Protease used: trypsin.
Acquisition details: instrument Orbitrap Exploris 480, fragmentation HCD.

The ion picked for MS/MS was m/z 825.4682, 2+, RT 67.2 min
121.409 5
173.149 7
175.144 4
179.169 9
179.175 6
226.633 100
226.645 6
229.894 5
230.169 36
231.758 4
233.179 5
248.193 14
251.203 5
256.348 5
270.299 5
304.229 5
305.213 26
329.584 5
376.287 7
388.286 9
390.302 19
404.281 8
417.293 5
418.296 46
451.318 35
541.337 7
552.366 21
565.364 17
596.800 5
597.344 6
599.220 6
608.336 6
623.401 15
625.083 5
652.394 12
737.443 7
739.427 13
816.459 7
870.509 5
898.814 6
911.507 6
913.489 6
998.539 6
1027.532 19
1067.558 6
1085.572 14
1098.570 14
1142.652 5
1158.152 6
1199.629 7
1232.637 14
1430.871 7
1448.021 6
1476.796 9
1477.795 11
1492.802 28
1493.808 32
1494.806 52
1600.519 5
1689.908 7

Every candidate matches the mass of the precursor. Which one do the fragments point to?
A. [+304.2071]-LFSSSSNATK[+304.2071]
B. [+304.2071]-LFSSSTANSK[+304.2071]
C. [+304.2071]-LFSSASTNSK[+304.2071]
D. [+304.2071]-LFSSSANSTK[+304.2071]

It is A, [+304.2071]-LFSSSSNATK[+304.2071]. Looking at matched b and y ions, we get 15 for A, 10 for B, 10 for C and 12 for D.

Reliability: secure
Annotated peaks:
305.213  intact tag
390.302  a1
418.296  b1
451.318  y1
552.366  y2
565.364  b2
623.401  y3
652.394  b3
737.443  y4
739.427  b4
816.459  precursor-18^2+
911.507  y6
913.489  b6
998.539  y7
1027.532  b7
1067.558  y8-18
1085.572  y8
1098.570  b8
1232.637  y9